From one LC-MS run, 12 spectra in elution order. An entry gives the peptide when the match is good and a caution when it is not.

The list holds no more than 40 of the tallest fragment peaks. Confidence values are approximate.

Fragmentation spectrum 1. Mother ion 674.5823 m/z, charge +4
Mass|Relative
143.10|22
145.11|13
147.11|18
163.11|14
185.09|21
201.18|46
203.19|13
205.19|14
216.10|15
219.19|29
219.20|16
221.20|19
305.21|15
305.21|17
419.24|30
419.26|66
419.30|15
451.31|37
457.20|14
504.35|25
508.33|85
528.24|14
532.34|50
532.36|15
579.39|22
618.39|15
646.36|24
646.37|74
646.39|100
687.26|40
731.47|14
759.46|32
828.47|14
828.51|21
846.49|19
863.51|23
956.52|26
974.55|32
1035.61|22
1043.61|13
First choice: [iTRAQ8plex]-NLNISQPSGSQDDPSTGNAGK[iTRAQ8plex]
Assignment confidence: 0.90
Fragment ions: {"int(PS)": 185.09, "int(SQ)": 216.10, "cleaved tag": 305.21, "b1": 419.26, "y1": 451.31, "int(PSGSQ)": 457.20, "a2": 504.35, "y2": 508.33, "int(PSTGNA)": 528.24, "b2": 532.34, "a3": 618.39, "b3": 646.39, "a4": 731.47, "b4": 759.46, "b5-H2O": 828.47, "b5": 846.49, "b6-H2O": 956.52, "b6": 974.55}

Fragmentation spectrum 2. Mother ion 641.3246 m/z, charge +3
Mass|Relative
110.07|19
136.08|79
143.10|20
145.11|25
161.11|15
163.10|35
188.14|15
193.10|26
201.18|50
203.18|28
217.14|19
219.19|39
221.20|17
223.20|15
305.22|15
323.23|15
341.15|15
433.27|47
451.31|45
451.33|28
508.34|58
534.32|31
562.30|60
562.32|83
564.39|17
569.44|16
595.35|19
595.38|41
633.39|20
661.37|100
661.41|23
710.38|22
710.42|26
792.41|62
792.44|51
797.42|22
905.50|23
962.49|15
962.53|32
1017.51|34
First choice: [iTRAQ8plex]-QEVMIGYSDSGK[iTRAQ8plex]
Assignment confidence: 0.99
Fragment ions: {"imm. Y": 136.08, "b1": 433.27, "y1": 451.31, "y2": 508.34, "a2": 534.32, "b2": 562.32, "a3": 633.39, "b3": 661.37, "y4": 710.38, "b4": 792.41, "y5": 797.42, "b5": 905.50, "b6": 962.53, "y7": 1017.51}

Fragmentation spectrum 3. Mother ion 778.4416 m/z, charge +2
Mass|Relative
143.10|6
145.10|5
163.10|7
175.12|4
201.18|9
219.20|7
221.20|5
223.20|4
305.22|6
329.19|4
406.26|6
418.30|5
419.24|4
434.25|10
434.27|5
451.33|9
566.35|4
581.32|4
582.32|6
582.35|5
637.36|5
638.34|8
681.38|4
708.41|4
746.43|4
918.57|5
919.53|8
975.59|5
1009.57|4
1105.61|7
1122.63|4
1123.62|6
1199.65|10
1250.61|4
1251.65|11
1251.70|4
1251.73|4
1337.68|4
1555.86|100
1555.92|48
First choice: [iTRAQ8plex]-EFGPIAADK[iTRAQ8plex]
Assignment confidence: 0.99
Fragment ions: {"a1": 406.26, "b1": 434.25, "y2": 566.35, "b2": 581.32, "b3": 638.34, "y4": 708.41, "y6": 918.57, "b6": 919.53, "y7": 975.59, "y8-NH3": 1105.61, "y8": 1122.63}

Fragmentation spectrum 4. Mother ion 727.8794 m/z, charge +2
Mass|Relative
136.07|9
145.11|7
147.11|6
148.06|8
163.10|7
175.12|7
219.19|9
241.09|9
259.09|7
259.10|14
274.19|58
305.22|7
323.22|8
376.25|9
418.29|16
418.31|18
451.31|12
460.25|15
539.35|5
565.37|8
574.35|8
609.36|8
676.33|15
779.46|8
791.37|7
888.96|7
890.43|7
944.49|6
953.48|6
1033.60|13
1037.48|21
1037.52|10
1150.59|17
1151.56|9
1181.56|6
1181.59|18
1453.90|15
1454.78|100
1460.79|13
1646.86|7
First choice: [iTRAQ8plex]-IFVDTDADVR
Assignment confidence: 0.99
Fragment ions: {"y1": 175.12, "y2": 274.19, "b1": 418.29, "y4": 460.25, "b2": 565.37, "y6": 676.33, "b4": 779.46, "y7": 791.37, "y8": 890.43, "y9": 1037.48, "b8": 1181.59, "parent": 1454.78}

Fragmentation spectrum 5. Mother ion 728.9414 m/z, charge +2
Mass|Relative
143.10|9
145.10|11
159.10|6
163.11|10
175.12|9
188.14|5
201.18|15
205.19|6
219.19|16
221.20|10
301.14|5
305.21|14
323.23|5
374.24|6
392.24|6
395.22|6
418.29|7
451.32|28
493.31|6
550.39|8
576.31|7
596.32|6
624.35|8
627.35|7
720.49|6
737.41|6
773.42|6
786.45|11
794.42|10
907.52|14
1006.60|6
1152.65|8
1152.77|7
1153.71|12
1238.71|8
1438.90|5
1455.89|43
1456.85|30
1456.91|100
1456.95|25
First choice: [iTRAQ8plex]-STMLGLVK[iTRAQ8plex]
Assignment confidence: 0.95
Fragment ions: {"cleaved tag": 305.21, "b1": 392.24, "y1": 451.32, "y2": 550.39, "y4": 720.49, "b4": 737.41, "b5": 794.42, "b6": 907.52, "b7": 1006.60}

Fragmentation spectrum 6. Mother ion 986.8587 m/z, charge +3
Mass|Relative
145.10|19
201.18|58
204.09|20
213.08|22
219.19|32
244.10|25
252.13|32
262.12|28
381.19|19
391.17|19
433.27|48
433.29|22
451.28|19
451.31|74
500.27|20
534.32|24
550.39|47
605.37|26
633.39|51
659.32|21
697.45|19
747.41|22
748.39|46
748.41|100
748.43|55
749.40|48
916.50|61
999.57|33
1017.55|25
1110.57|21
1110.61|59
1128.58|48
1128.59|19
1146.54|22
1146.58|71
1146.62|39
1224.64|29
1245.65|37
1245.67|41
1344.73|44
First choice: [iTRAQ8plex]-QTVDPATEVVFNENPDSNFVK[iTRAQ8plex]
Assignment confidence: 0.99
Fragment ions: {"b1": 433.27, "y1": 451.31, "b2": 534.32, "y2": 550.39, "b3": 633.39, "y3": 697.45, "b4": 748.41, "b6": 916.50, "b7": 1017.55, "y7": 1110.61, "b8-H2O": 1128.59, "b8": 1146.58, "y8": 1224.64, "b9": 1245.67, "b10": 1344.73}

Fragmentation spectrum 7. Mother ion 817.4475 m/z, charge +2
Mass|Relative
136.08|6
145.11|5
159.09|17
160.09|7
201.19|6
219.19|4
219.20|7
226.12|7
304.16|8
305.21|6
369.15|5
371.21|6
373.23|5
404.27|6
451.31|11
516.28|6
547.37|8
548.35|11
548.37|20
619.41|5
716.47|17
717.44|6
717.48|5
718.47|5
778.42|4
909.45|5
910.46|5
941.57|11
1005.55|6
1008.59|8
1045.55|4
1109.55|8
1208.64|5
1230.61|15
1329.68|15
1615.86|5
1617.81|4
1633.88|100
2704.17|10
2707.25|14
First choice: [iTRAQ8plex]-VNMENLIQNVR
Assignment confidence: 0.90
Fragment ions: {"cleaved tag": 305.21, "b4": 778.42, "b6": 1005.55, "y10": 1230.61}

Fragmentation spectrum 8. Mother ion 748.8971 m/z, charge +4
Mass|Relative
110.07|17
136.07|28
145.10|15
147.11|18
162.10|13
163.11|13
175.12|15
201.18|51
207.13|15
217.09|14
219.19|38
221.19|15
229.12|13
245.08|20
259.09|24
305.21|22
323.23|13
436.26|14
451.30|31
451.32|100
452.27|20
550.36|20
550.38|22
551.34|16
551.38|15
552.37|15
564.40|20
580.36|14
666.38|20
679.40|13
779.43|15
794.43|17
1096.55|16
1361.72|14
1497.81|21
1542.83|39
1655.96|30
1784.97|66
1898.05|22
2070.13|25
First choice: [iTRAQ8plex]-FVDISK[iTRAQ8plex]EDLELGDEDEVK[iTRAQ8plex]
Assignment confidence: 0.90
Fragment ions: {"cleaved tag": 305.21, "y1": 451.32, "y2": 550.38, "b2": 551.34, "b3": 666.38, "b9": 1655.96, "b10": 1784.97, "b11": 1898.05, "b13": 2070.13}

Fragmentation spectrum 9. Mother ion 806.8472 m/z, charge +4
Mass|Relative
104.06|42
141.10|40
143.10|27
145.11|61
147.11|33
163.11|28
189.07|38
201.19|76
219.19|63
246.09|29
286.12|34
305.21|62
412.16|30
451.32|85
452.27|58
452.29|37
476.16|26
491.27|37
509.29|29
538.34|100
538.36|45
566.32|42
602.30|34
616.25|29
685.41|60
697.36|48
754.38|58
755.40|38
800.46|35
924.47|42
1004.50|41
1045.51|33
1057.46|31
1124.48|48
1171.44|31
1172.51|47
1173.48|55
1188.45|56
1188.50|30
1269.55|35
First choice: [iTRAQ8plex]-FGGMGMGDDPMGAMGAMGGMGGM[Oxidation]DFSK[iTRAQ8plex]
Assignment confidence: 0.45
Other candidates: [iTRAQ8plex]-FGGMGMGDDPMGAMGAMGGM[Oxidation]GGMDFSK[iTRAQ8plex], 0.15; [iTRAQ8plex]-FGGMGMGDDPMGAMGAM[Oxidation]GGMGGMDFSK[iTRAQ8plex], 0.10; [iTRAQ8plex]-FGGMGMGDDPMGAM[Oxidation]GAMGGMGGMDFSK[iTRAQ8plex], 0.10
Fragment ions for the leading candidate: {"int(PMG)": 286.12, "y1": 451.32, "b1": 452.29, "y2": 538.34, "b3": 566.32, "y3": 685.41, "b4": 697.36, "b5": 754.38, "y4": 800.46, "y6": 1004.50, "b8": 1057.46, "b9": 1172.51, "b10": 1269.55}

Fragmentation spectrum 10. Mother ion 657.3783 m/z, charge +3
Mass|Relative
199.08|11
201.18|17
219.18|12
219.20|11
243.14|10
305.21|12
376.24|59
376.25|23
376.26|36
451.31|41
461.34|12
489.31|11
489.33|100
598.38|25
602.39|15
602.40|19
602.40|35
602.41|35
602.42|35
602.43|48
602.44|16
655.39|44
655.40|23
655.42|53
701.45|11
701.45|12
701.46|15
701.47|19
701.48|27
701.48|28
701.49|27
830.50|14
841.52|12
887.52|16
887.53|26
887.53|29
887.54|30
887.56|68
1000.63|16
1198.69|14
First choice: [iTRAQ8plex]-AILVEGLESVGFK[iTRAQ8plex]
Assignment confidence: 0.99
Fragment ions: {"cleaved tag": 305.21, "b1": 376.25, "y1": 451.31, "a2": 461.34, "b2": 489.33, "y2": 598.38, "b3": 602.42, "y3": 655.40, "b4": 701.48, "y5": 841.52, "b6": 887.54, "b7": 1000.63, "b9-H2O": 1198.69}

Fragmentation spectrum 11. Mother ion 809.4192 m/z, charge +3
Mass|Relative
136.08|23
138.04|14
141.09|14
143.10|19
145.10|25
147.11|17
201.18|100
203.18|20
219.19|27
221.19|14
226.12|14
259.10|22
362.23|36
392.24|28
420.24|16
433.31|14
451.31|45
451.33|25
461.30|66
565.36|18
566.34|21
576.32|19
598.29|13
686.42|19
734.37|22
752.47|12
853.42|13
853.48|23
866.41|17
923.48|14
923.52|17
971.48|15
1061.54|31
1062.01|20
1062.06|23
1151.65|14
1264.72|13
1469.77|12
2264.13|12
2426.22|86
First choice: [iTRAQ8plex]-GQDEFFRDFVEGMLK[iTRAQ8plex]
Assignment confidence: 0.90
Fragment ions: {"b1": 362.23, "y1-H2O": 433.31, "y1": 451.31, "b4": 734.37, "y4": 752.47, "b12²⁺": 866.41}

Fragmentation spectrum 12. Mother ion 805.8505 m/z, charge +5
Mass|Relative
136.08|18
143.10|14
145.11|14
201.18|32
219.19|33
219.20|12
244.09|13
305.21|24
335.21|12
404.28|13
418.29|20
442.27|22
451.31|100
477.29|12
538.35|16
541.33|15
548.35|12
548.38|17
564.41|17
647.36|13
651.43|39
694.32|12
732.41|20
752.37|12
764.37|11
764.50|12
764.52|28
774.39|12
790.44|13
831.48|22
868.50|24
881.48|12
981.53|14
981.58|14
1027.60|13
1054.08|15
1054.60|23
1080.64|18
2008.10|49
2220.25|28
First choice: [iTRAQ8plex]-HVQAAGIVPGLREEFVVIGENEVDDGLILSLK[iTRAQ8plex]
Assignment confidence: 0.90
Fragment ions: {"int(EN)": 244.09, "cleaved tag": 305.21, "b3²⁺": 335.21, "b1": 442.27, "y1": 451.31, "b2": 541.33, "y2": 564.41, "y3": 651.43, "y4": 764.52, "b6": 868.50, "b7": 981.58, "b17²⁺": 1054.08, "b8": 1080.64, "b16": 2008.10, "b18": 2220.25}

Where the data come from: Sampled organism(s): Arachis hypogaea. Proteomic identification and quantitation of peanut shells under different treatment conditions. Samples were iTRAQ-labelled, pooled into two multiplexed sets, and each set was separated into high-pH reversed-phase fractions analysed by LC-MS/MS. The sample: run type: fraction series; material: shell; extract: high-pH reversed-phase peptide fraction; itraq channels: mixed treatment conditions. Protein cleavage by trypsin. MS/MS acquired on TripleTOF 5600.